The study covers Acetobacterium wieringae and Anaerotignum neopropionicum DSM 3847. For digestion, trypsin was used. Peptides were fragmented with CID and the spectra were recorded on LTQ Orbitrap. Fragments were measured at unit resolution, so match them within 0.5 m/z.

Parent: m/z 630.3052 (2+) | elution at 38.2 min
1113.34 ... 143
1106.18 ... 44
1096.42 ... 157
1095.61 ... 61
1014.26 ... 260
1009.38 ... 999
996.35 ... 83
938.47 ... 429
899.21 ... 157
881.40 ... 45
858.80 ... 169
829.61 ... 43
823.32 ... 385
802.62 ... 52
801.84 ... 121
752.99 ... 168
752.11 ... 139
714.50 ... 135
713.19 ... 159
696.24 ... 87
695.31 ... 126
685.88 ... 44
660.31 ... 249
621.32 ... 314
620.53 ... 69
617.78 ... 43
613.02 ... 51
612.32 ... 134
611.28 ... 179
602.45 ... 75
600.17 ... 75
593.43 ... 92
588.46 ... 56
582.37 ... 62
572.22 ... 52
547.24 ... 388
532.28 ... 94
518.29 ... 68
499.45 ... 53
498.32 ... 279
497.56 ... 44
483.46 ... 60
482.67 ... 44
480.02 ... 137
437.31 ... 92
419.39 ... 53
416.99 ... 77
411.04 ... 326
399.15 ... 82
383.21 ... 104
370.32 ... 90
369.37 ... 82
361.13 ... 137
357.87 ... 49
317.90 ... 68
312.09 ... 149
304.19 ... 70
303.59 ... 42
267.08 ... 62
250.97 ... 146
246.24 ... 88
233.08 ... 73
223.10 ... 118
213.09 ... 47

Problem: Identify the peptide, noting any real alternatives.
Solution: YSADYLWDVK
How sure: secure

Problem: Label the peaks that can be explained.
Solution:
223.10 → a2
233.08 → b2-18
250.97 → b2
361.13 → y3
547.24 → y4
572.22 → a5
600.17 → b5
621.32 → p-18^2
660.31 → y5
713.19 → b6
823.32 → y6
881.40 → b7-18
899.21 → b7
938.47 → y7
996.35 → b8-18
1009.38 → y8
1014.26 → b8
1096.42 → y9
1113.34 → b9

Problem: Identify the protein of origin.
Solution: fructose-bisphosphate aldolase (LNN31_18115, A0ABY6HDV0, Acetobacterium wieringae), residues 86 to 95; number of other genes with the same peptide: 2.